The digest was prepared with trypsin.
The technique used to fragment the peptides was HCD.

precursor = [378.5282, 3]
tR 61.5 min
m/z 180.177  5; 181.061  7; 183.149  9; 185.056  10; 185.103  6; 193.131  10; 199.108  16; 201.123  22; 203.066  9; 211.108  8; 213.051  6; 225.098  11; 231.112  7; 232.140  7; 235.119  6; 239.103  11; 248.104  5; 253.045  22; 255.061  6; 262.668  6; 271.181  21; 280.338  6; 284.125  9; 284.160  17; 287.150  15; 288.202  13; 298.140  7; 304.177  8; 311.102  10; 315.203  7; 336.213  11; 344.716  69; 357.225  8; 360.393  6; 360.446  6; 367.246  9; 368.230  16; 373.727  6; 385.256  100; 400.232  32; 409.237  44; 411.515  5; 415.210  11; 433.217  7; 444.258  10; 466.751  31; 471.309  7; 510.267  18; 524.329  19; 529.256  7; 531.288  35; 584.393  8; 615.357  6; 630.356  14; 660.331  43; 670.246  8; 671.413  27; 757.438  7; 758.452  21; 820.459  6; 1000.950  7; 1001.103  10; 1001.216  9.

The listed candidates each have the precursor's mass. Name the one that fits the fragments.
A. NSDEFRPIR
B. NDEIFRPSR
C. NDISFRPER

NSDEFRPIR, listed as A.

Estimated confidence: confident
Fragment annotation: 288.20 (y2), 385.26 (y3), 193.13 (y3(2+)), 271.18 (y4(2+)), 344.72 (y5(2+)), 409.24 (y6(2+)), 466.75 (y7(2+)), 510.27 (y8(2+)), 367.25 (y3-H2O), 368.23 (y3-NH3), 524.33 (y4-NH3), 262.67 (y4-NH3(2+)), 400.23 (y6-H2O(2+)), 185.06 (b2-NH3), 203.07 (internal-SD), 304.18 (internal-FR), 415.21 (internal-EFR-H2O), 433.22 (internal-EFR)